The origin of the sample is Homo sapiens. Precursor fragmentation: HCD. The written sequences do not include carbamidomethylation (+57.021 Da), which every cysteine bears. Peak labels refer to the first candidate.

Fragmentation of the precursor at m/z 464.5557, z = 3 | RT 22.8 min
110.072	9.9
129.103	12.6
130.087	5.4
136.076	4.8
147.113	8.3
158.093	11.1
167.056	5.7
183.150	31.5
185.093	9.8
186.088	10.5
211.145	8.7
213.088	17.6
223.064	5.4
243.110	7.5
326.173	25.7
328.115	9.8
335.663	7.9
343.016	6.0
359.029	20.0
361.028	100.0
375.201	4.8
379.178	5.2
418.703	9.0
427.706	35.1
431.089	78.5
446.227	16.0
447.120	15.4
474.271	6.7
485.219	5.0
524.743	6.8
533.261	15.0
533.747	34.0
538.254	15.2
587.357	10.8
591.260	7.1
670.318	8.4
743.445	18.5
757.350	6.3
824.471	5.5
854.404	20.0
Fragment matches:
| m/z | ion |
|---|---|
| 110.07 | immonium H |
| 129.10 | y1-18 |
| 130.09 | y1-17 |
| 147.11 | y1 |
| 183.15 | a2 |
| 185.09 | PS internal |
| 211.15 | b2 |
| 213.09 | DP internal |
| 326.17 | b3 |
| 328.12 | DPD internal |
| 335.66 | y6(2+) |
| 379.18 | y7(2+) |
| 418.70 | y8-18(2+) |
| 427.71 | y8(2+) |
| 446.23 | y4 |
| 485.22 | y9(2+) |
| 524.74 | y10-18(2+) |
| 533.26 | y5 |
| 533.75 | y10(2+) |
| 538.25 | b5 |
| 591.26 | y11(2+) |
| 670.32 | y6 |
| 757.35 | y7 |
| 854.40 | y8 |
First choice: PLDPDPSHSPSDK, almost certain, 99%
Modifications: none; Monoisotopic mass: 1390.6365 Da; Explained intensity: 51%; Species: Homo sapiens; Stretches of unproven order: P1-L2, P10-D12